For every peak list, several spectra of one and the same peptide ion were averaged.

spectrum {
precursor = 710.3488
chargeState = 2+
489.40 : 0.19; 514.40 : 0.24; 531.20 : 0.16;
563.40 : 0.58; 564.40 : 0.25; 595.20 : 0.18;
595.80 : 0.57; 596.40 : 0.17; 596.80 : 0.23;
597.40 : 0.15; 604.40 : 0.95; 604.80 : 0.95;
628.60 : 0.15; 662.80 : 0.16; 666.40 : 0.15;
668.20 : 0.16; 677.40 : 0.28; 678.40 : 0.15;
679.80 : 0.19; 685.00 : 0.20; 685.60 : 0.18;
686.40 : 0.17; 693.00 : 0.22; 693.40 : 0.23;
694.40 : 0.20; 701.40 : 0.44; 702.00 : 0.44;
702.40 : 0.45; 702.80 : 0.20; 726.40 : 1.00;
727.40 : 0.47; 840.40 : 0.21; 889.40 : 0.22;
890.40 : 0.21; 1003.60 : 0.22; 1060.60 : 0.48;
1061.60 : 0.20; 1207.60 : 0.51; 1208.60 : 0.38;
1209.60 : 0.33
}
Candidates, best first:
1) VLFGNYYSNTNK: 0.99
PTMs: none | Elemental formula: C65H94N16O20 | Calculated monoisotopic mass: 1418.6830 Da | Explained intensity: 53% | Order taken from the database: V1-L2, S8-K12
Explained peaks:
| m/z | ion |
|---|---|
| 563.40 | y5 |
| 726.40 | y6 |
| 889.40 | y7 |
| 1003.60 | y8 |
| 1060.60 | y9 |
| 1207.60 | y10 |
| 604.40 | y10(2+) |
| 531.20 | b5 |
| 514.40 | b5-NH3 |
| 677.40 | b6-NH3 |
| 840.40 | b7-NH3 |
| 701.40 | precursor-H2O(2+) |
| 564.40 | y5 iso1 |
| 678.40 | b6-NH3 iso1 |
| 727.40 | y6 iso1 |
| 1061.60 | y9 iso1 |
| 1208.60 | y10 iso1 |

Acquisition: Sample: Danio rerio. Fragmentation by CID. The fragment scans are low resolution (about ±0.5 m/z).